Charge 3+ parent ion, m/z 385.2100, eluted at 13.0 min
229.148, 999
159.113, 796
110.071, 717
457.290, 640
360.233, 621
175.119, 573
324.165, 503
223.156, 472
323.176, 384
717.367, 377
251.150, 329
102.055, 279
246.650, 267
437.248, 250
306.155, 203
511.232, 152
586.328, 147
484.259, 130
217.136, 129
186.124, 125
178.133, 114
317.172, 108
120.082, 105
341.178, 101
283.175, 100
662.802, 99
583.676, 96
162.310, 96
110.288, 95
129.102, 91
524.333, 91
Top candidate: SVHIMEPGKR
Certainty: 99%
Formula: C49H84N16O14S
Monoisotopic mass: 1152.6074 Da
Precursor error: +0.7 ppm
Matched intensity: 85%
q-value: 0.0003
Neutral mass: 1152.608 Da
Labelled peaks:
| m/z | ion |
|---|---|
| 175.12 | y1 +R |
| 360.23 | y3 +GK |
| 457.29 | y4 +P |
| 229.15 | y4++ |
| 586.33 | y5 +E |
| 717.37 | y6 +M |
| 484.26 | y8++ +HI |
| 323.18 | y8+++ |
| 324.17 | b3 +SVH |
| 437.25 | b4 +I |
| 306.16 | b3-H2O |
| 159.11 | a2 |
| 186.12 | int. GK |
| 223.16 | int. HI-CO |
| 251.15 | int. HI |
| 283.18 | int. PGK |
| 511.23 | int. HIME |
| 102.06 | imm(E) |
| 110.07 | imm(H) |

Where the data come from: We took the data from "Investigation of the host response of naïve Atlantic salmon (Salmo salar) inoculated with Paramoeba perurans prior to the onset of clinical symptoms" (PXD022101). This one is from Salmo salar. The protease here was trypsin. Spectra from Q Exactive, fragmentation method HCD.